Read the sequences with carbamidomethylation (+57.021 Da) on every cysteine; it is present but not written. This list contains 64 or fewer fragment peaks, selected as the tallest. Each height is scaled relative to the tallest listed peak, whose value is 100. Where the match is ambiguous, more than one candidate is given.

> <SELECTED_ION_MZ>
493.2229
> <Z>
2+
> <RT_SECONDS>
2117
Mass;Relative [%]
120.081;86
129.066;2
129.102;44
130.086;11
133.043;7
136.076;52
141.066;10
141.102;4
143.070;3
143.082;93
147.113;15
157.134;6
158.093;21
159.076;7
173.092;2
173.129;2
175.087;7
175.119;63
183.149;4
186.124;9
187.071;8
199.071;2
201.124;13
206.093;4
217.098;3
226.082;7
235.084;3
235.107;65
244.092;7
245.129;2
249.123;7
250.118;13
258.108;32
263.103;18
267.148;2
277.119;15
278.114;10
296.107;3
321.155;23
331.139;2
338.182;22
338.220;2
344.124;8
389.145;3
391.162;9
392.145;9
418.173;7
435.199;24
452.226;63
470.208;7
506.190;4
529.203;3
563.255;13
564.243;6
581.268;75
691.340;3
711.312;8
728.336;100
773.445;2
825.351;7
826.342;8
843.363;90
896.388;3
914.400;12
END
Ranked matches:
1. AADFENYR	99%
Error: +1.2 ppm
Protein match: Protein GrpE (grpE, Q73Q17)
Position in protein: 94-101
Measured neutral mass: 984.431 Da
Fragment assignments: Imm-F = 120.081; Imm-Y = 136.076; b2 = 143.082; y1-NH3 = 158.093; internal AD-CO = 159.076; y1 = 175.119; internal AD = 187.071; internal EN-H2O = 226.082; internal DF-CO = 235.107; internal EN = 244.092; internal FE-CO = 249.123; internal NY-CO = 250.118; b3 = 258.108; internal DF = 263.103; internal FE = 277.119; internal NY = 278.114; y2-NH3 = 321.155; y2 = 338.182; internal FEN = 391.162; internal DFE = 392.145; y3-NH3 = 435.199; y3 = 452.226; internal DFEN = 506.190; y4-H2O = 563.255; y4-NH3 = 564.243; y4 = 581.268; y5-NH3 = 711.312; y5 = 728.336; y6-H2O = 825.351; y6-NH3 = 826.342; y6 = 843.363; y7-H2O = 896.388; y7 = 914.400

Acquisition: The origin of the sample is Treponema denticola ATCC 35405. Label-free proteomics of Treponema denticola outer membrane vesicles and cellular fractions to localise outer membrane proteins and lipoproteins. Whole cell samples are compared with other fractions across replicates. Conditions of this sample: strain: ATCC 35405. Proteins were digested with trypsin. The instrument used was Q Exactive.